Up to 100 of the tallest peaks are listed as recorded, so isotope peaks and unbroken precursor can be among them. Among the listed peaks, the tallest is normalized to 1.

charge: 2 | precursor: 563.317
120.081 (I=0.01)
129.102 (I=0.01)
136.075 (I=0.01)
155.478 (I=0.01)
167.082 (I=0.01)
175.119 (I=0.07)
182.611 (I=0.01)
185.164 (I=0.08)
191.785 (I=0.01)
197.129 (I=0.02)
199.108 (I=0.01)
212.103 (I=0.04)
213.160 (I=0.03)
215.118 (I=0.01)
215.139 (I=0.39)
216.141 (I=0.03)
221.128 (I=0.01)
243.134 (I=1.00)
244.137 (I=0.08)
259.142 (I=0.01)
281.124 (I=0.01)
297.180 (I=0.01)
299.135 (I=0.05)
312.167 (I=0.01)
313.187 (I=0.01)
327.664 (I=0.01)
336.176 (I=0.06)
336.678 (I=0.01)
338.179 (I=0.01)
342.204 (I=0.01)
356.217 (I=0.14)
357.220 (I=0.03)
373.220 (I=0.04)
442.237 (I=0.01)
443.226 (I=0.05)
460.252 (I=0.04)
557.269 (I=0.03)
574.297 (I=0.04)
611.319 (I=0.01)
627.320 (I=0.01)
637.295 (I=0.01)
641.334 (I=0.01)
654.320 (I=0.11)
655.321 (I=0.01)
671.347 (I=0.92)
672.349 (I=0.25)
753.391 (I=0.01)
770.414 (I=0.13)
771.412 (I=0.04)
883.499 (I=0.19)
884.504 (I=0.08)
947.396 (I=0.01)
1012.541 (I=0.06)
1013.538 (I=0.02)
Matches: {"IELVPNSPTR": 0.99}
PTMs: none | Molecular formula: C49H84N14O16 | Theoretical neutral mass: 1124.6190 Da | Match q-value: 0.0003 | Source protein: Thioredoxin reductase (trxB, Q73PQ4) | Protein positions: 86-95 | Taxon: Treponema denticola | Order not fixed by the main ion series: P8-T9
Identified fragments:
m/z 175.119: y1+
m/z 185.164: internal LV-CO
m/z 197.129: internal VP
m/z 199.108: internal PT
m/z 212.103: internal PN
m/z 213.160: internal LV
m/z 215.139: a2+
m/z 216.141: a2+ 13C
m/z 243.134: b2+
m/z 244.137: b2+ 13C
m/z 259.142: y2-NH3+
m/z 281.124: internal PNS-H2O
m/z 299.135: internal PNS
m/z 327.664: y6-NH3++
m/z 336.176: y6++
m/z 336.678: y6++ 13C
m/z 342.204: internal ELV
m/z 356.217: b3+
m/z 357.220: b3+ 13C
m/z 373.220: y3+
m/z 442.237: y4-H2O+
m/z 443.226: y4-NH3+
m/z 460.252: y4+
m/z 557.269: y5-NH3+
m/z 574.297: y5+
m/z 654.320: y6-NH3+
m/z 655.321: y6-NH3+ 13C
m/z 671.347: y6+
m/z 672.349: y6+ 13C
m/z 753.391: y7-NH3+
m/z 770.414: y7+
m/z 771.412: y7+ 13C
m/z 883.499: y8+
m/z 884.504: y8+ 13C
m/z 1012.541: y9+
m/z 1013.538: y9+ 13C

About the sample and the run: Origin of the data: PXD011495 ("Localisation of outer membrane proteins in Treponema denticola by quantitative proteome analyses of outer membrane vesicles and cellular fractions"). Organism: Treponema denticola ATCC 35405. The sample: strain: ATCC 35405. Digestion protease: trypsin. Mass spectrometer: Q Exactive.